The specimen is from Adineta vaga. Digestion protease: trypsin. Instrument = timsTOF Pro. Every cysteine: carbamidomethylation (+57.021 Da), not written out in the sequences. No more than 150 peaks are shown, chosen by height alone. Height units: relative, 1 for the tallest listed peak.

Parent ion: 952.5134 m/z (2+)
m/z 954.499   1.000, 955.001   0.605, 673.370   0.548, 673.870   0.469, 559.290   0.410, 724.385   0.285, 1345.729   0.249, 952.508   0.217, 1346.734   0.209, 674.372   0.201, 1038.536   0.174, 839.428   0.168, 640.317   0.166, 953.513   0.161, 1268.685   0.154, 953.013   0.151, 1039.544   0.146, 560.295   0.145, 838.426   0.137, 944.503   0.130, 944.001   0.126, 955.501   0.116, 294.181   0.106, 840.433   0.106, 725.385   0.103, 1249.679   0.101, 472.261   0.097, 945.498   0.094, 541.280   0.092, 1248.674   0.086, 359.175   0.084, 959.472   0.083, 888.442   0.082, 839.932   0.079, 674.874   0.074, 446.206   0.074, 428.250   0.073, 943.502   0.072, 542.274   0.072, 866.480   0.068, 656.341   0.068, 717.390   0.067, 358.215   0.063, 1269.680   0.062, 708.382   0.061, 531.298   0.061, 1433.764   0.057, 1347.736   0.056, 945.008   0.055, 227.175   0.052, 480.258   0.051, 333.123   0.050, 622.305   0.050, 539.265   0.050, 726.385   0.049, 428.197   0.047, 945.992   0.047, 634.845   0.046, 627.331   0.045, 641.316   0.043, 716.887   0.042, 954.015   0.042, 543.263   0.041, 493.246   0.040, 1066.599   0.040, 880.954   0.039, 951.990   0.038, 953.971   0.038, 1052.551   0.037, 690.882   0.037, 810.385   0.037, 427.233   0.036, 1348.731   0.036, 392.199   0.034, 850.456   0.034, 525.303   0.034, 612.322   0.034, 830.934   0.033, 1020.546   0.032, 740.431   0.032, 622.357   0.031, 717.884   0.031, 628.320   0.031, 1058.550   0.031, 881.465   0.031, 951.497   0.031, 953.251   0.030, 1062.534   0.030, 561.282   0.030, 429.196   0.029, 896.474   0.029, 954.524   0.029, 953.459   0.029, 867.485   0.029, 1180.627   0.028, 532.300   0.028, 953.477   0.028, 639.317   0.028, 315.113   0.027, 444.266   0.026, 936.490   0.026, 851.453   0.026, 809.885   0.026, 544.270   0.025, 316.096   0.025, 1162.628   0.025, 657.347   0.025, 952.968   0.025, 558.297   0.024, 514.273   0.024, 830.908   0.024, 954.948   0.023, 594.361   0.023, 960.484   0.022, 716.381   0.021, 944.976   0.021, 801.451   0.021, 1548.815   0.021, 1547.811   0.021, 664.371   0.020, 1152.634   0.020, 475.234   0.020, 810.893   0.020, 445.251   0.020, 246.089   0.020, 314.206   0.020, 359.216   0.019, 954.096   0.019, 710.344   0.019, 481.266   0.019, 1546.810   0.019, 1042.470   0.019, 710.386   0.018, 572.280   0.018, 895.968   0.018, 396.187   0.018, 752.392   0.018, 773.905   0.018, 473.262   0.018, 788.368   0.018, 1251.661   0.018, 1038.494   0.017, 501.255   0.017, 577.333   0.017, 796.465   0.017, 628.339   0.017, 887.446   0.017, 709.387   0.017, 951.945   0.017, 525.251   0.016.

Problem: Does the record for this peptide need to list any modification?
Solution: None to report.

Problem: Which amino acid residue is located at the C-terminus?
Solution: Lysine, symbol K.

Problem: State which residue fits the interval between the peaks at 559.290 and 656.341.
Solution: Gap 97.051: proline (P), residue mass 97.053.

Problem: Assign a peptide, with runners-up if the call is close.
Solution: ILMNSPPISLNPFWFK 99%

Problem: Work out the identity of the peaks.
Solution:
b2	227.175
int(MN)	246.089
y2	294.181
int(ISL)	314.206
int(MNS-H2O)	315.113
int(MNS)	333.123
b3	358.215
int(LMN)	359.175
b3 isotope	359.216
int(NSPP)	396.187
int(ISLN)	428.250
a4	444.266
int(LMNS)	446.206
b4	472.261
b4 isotope	473.262
y3	480.258
y3 isotope	481.266
int(PISLN)	525.303
a5	531.298
a5 isotope	532.300
b5-H2O	541.280
b5-NH3	542.274
b5	559.290
b5 isotope	560.295
int(PPISLN)	622.357
y4	627.331
y4 isotope	628.339
b6-NH3	639.317
b6	656.341
b6 isotope	657.347
y11-H2O++	664.371
y11++	673.370
y11++ isotope	673.870
y11++ 2nd isotope	674.372
y11++ 3rd isotope	674.874
y12-NH3++	708.382
y12++	716.887
y12++ isotope	717.390
y5	724.385
y5 isotope	725.385
y5 2nd isotope	726.385
y13++	773.905
y14-NH3++	830.908
y6	838.426
y14++	839.428
y14++ isotope	839.932
y14++ 2nd isotope	840.433
b8	866.480
b8 isotope	867.485
y15-NH3++	887.446
y15++	895.968
y15++ isotope	896.474
b9-NH3	936.490
prec-H2O++	943.502
prec-NH3++	944.001
prec-NH3++ isotope	944.503
prec-NH3++ 2nd isotope	945.008
prec++	952.508
prec++ isotope	953.013
y8-H2O	1020.546
y8	1038.536
y8 isotope	1039.544
b10	1066.599
b11-H2O	1162.628
b11	1180.627
y10	1248.674
y10 isotope	1249.679
y11	1345.729
y11 isotope	1346.734
y11 2nd isotope	1347.736
y11 3rd isotope	1348.731
y13	1546.810
y13 isotope	1547.811
y13 2nd isotope	1548.815